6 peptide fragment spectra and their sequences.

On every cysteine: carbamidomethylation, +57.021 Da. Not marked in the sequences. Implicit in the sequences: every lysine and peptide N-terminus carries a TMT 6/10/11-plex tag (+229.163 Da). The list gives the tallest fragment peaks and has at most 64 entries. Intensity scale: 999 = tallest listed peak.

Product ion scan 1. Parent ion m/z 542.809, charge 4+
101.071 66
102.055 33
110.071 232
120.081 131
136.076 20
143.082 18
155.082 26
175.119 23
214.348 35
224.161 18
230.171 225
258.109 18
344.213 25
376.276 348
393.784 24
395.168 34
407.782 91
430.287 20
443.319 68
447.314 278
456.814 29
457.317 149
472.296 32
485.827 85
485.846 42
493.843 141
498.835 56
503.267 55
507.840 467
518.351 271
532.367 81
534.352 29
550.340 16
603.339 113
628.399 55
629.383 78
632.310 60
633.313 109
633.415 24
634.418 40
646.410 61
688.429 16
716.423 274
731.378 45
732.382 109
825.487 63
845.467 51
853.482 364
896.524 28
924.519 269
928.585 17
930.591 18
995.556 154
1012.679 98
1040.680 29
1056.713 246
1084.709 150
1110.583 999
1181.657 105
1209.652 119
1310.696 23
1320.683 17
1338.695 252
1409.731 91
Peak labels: 376.276 y1 | 447.314 y2 | 224.161 y2^2 | 518.351 y3 | 646.410 y4 | 472.296 b2 | 603.339 b3 | 716.423 b4 | 853.482 b5 | 924.519 b6 | 995.556 b7 | 1110.583 b8 | 1209.652 b9 | 1338.695 b10 | 1409.731 b11 | 430.287 y2-NH3 | 628.399 y4-H2O | 629.383 y4-NH3 | 1320.683 b10-H2O | 688.429 a4 | 825.487 a5 | 896.524 a6 | 1181.657 a9 | 1310.696 a10 | 143.082 int(AA) | 258.109 int(AAD) | 395.168 int(HAAD) | 101.071 immonium Q | 102.055 immonium E | 110.071 immonium H | 230.171 whole tag
First choice: ELMLHAADVEALQAAK
How sure: firm
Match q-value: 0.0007

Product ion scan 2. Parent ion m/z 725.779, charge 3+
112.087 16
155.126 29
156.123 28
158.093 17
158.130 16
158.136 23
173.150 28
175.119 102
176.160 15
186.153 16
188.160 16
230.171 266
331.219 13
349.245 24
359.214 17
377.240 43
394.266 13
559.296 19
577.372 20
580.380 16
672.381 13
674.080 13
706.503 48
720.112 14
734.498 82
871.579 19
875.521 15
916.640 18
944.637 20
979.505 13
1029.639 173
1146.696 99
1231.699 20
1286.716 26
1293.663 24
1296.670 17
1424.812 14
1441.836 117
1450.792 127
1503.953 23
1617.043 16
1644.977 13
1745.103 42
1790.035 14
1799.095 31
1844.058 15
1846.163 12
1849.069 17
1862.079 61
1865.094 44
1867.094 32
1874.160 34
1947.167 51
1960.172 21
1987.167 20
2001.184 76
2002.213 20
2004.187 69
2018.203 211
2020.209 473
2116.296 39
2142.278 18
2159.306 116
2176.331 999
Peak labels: 175.119 y1 | 559.296 y4 | 672.381 y5 | 1029.639 y6 | 1231.699 y8 | 1441.836 y10 | 1799.095 y11 | 377.240 b1 | 734.498 b2 | 944.637 b4 | 1146.696 b6 | 1503.953 b7 | 1617.043 b8 | 1745.103 b9 | 158.093 y1-NH3 | 1424.812 y10-NH3 | 349.245 a1 | 706.503 a2 | 916.640 a4 | 720.112 prec-NH3^3 | 112.087 immonium R-NH3 | 230.171 whole tag
First choice: FKPLSDKIQQQR
How sure: firm
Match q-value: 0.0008

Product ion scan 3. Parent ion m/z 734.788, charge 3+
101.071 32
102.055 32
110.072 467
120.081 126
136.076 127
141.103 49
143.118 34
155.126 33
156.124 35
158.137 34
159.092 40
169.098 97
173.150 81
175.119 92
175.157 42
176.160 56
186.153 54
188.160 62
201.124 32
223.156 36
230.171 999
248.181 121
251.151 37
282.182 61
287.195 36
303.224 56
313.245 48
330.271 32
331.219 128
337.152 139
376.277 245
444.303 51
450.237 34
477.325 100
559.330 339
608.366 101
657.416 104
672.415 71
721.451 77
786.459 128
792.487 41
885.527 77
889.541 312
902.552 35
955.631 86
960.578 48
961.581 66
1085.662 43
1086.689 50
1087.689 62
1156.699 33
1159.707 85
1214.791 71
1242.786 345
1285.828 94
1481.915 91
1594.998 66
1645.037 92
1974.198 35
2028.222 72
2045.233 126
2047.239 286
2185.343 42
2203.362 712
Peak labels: 376.277 y1 | 477.325 y2 | 608.366 y3 | 721.451 y4 | 792.487 y5 | 889.541 y6 | 960.578 y7 | 331.219 b1 | 444.303 b2 | 559.330 b3 | 672.415 b4 | 786.459 b5 | 885.527 b6 | 1242.786 b7 | 657.416 b8^2 | 1481.915 b10 | 1594.998 b11 | 303.224 a1 | 1214.791 a7 | 282.182 int(PAL) | 230.171 whole tag
First choice: TLDINVKAPALMTK
How sure: firm
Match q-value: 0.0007

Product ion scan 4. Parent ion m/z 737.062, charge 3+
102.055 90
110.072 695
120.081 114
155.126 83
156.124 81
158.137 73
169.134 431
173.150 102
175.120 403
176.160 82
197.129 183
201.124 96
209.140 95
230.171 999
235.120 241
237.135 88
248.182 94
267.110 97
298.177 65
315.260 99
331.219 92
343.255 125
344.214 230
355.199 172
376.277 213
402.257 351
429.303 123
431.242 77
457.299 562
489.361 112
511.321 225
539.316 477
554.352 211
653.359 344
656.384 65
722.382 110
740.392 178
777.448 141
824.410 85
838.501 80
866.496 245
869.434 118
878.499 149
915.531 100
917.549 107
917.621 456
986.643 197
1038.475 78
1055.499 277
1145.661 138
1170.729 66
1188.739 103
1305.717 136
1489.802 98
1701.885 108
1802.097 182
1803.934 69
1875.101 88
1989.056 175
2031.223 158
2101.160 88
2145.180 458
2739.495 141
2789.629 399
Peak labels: 175.120 y1 | 1305.717 y9 | 653.359 y9^2 | 343.255 b1 | 656.384 b4 | 1489.802 y11-CH4SO | 1701.885 y13-CH4SO | 315.260 a1 | 102.055 immonium E | 230.171 whole tag
First choice: ITPDM[Oxidation]TLQNMKGTER
How sure: good
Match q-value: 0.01

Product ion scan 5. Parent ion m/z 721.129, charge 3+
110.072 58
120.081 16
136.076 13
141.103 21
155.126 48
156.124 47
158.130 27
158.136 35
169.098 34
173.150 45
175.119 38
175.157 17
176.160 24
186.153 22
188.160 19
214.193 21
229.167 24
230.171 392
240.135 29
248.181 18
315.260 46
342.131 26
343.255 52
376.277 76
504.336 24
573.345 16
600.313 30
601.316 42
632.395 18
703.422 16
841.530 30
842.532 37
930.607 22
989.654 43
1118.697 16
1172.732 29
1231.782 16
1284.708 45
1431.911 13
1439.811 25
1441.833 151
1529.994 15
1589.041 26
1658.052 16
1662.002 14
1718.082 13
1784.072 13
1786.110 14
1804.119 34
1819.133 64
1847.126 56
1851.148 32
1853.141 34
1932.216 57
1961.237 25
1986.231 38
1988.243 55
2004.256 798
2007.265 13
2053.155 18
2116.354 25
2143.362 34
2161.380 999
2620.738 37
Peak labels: 376.277 y1 | 504.336 y2 | 632.395 y3 | 989.654 y4 | 1118.697 y5 | 1231.782 y6 | 1589.041 y7 | 1718.082 y8 | 1819.133 y9 | 343.255 b1 | 573.345 b3 | 930.607 b4 | 1172.732 b6 | 1529.994 b7 | 1658.052 b8 | 1786.110 b9 | 315.260 a1 | 2161.380 prec | 230.171 whole tag
First choice: ITEKLEKQQK
How sure: good
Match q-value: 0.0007

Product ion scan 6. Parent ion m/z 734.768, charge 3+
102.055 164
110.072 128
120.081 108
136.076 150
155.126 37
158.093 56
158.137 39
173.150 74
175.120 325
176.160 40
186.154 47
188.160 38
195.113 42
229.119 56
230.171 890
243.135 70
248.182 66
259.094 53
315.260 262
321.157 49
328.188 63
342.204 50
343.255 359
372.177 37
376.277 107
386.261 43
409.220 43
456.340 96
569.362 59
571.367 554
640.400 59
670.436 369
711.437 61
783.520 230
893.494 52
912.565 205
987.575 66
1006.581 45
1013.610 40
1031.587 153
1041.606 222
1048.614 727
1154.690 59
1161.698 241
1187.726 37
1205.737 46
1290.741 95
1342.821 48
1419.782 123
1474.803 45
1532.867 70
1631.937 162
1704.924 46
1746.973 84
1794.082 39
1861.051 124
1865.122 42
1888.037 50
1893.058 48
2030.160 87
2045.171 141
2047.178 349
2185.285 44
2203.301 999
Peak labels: 175.120 y1 | 409.220 y3 | 1048.614 y7 | 1161.698 y8 | 1290.741 y9 | 1419.782 y10 | 1532.867 y11 | 1631.937 y12 | 1746.973 y13 | 343.255 b1 | 456.340 b2 | 571.367 b3 | 670.436 b4 | 783.520 b5 | 912.565 b6 | 1041.606 b7 | 1154.690 b8 | 1794.082 b12 | 1865.122 b13 | 158.093 y1-NH3 | 321.157 y2-NH3 | 1031.587 y7-NH3 | 315.260 a1 | 1013.610 a7 | 229.119 int(LD) | 243.135 int(LE) | 259.094 int(EE) | 328.188 int(LDV) | 342.204 int(VLE) | 372.177 int(LEE) | 569.362 int(PKN) | 640.400 int(PKNA) | 711.437 int(PKNAA) | 102.055 immonium E | 136.076 immonium Y | 230.171 whole tag
First choice: ILDVLEEIPKNAAYR
How sure: firm
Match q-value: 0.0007

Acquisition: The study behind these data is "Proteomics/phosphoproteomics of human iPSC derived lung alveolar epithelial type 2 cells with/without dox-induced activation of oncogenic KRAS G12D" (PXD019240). Sampled organism(s): Homo sapiens. Protease for the digest: trypsin. Spectrometer: Q Exactive HF-X. Processing: isotope clusters collapsed and converted to charge 1; other peaks left as measured.